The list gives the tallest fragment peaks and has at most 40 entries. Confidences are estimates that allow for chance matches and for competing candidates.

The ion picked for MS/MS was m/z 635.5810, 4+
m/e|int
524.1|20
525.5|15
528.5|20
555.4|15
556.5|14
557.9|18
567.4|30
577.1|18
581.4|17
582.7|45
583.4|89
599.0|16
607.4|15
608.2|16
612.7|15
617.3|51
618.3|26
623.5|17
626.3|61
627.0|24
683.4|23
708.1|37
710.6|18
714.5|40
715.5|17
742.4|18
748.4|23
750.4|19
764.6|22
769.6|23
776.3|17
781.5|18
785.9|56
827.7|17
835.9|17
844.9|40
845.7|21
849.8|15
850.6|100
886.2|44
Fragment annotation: 525.5: y4 | 769.6: y6 | 750.4: b12^2 | 850.6: b14^2 | 567.4: b14^3 | 886.2: b15^2 | 785.9: b13^2 or b20^3
Suggested sequence: LQNHLIQLR[Label:13C(6)15N(4)]EDEAEAEDNLLR[Label:13C(6)15N(4)], probability 30%

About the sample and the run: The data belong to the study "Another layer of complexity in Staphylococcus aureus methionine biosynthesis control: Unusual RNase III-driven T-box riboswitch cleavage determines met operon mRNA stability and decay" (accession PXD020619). Species of origin: Staphylococcus aureus subsp. aureus str. Newman. The digestion used trypsin. The experiment used CID for fragmentation. Fragment m/z values are accurate only to about 0.5.